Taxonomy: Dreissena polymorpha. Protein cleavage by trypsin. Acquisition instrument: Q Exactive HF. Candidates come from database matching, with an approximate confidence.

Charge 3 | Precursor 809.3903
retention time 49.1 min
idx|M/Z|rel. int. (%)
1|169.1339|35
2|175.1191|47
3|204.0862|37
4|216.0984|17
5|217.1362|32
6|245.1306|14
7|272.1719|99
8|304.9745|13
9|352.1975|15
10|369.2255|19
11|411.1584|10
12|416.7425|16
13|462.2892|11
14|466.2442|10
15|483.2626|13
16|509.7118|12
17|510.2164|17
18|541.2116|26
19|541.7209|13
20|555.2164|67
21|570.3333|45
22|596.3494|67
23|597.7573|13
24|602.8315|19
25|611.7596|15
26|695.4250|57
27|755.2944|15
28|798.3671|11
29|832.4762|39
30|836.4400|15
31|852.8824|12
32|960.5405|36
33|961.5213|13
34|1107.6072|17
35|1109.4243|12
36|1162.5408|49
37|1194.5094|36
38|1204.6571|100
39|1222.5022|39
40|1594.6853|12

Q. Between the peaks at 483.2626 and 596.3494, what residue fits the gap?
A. Delta = 113.0868; match: leucine or isoleucine (L/I) (residue mass 113.0841).

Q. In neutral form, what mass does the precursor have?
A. The value is 2425.149 Da, the product of (m/z − 1.00728) and 3.

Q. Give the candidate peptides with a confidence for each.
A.
1. ADDHC[+57.0215]RPPC[+57.0215]IPFGAHVINPPR, 0.99

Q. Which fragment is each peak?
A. y1+ = 175.1191; y2+ = 272.1719; y3+ = 369.2255; y4+ = 483.2626; y5+ = 596.3494; y6+ = 695.4250; y7+ = 832.4762; y7++ = 416.7425; y9+ = 960.5405; y10+ = 1107.6072; y11+ = 1204.6571; y11++ = 602.8315; y15++ = 836.4400; b6+ = 755.2944; b9+ = 1109.4243; b9++ = 555.2164; b10+ = 1222.5022; b10++ = 611.7596; b14+ = 1594.6853; y3-NH3+ = 352.1975; y4-NH3+ = 466.2442; a10+ = 1194.5094; internal-PF = 245.1306

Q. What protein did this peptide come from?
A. Uncharacterized protein (DPMN_154730, A0A9D4FLN7), residues 346 to 366.

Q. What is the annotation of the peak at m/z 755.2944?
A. At m/z 755.2944 the ion is b6+, which denotes the first 6 residues (ADDHCR), charge 1+.